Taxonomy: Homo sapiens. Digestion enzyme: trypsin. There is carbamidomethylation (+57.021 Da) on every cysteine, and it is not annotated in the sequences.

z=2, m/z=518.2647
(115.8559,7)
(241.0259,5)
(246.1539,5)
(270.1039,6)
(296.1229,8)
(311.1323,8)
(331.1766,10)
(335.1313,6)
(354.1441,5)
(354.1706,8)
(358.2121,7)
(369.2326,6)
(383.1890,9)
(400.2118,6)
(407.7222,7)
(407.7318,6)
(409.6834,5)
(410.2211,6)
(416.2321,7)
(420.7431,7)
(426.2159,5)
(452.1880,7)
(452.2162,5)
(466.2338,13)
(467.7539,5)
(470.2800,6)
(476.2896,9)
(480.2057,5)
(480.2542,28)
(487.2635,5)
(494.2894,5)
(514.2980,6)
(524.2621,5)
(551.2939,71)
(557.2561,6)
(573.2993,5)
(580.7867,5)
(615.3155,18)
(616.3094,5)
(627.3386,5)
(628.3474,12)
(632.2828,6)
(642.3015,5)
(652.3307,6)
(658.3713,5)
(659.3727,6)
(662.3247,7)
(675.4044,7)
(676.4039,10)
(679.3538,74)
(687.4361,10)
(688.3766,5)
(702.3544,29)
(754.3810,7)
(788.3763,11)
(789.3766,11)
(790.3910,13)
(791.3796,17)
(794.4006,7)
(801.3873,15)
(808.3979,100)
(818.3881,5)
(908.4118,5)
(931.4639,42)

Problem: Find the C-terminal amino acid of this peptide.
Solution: R, arginine.

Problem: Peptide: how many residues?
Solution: 9 residues long.

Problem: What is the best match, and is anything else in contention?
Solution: NLEQAAYAR
Match confidence: 99%
Lower-ranked matches: none found

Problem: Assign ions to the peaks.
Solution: y2 at 246.1539 | y4 at 480.2542 | y5 at 551.2939 | y6-NH3 at 662.3247 | y6 at 679.3538 | y7-H2O at 790.3910 | y7-NH3 at 791.3796 | y7 at 808.3979

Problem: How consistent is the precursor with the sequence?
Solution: The calculated value is m/z 518.2645, and the resulting error is +0.3 ppm.